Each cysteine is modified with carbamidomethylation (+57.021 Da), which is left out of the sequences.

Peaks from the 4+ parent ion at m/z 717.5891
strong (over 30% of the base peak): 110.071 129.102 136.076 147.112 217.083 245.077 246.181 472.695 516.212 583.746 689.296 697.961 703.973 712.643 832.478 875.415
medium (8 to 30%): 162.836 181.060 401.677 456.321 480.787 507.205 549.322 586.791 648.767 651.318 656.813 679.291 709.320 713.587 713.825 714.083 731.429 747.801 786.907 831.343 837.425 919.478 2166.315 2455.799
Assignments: 147.112 -> y1 +K, 246.181 -> y2 +V, 456.321 -> y4 +PI, 731.429 -> y7 +STS, 832.478 -> y8 +T, 480.787 -> y9²⁺ +K, 549.322 -> y10²⁺ +H, 786.907 -> y14²⁺, 837.425 -> y15²⁺ +T, 245.077 -> b2 +DE, 472.695 -> b7²⁺, 516.212 -> b8²⁺ +S, 679.291 -> b16³⁺, 129.102 -> y1-H2O, 507.205 -> b8-H2O²⁺, 217.083 -> a2, 110.071 -> Imm-H, 136.076 -> Imm-Y
Candidates, best first:
1. DEYERHNSYTCE[+14.0157]ATHKTSTSPIVK (likely)
Precursor neutral mass: 2866.327 Da

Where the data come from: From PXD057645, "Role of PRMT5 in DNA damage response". organism=Homo sapiens. Experimental condition: treatment: untreated. Enzymatic digestion was performed using trypsin. Peptides were fragmented with HCD and the spectra were recorded on Orbitrap Exploris 240.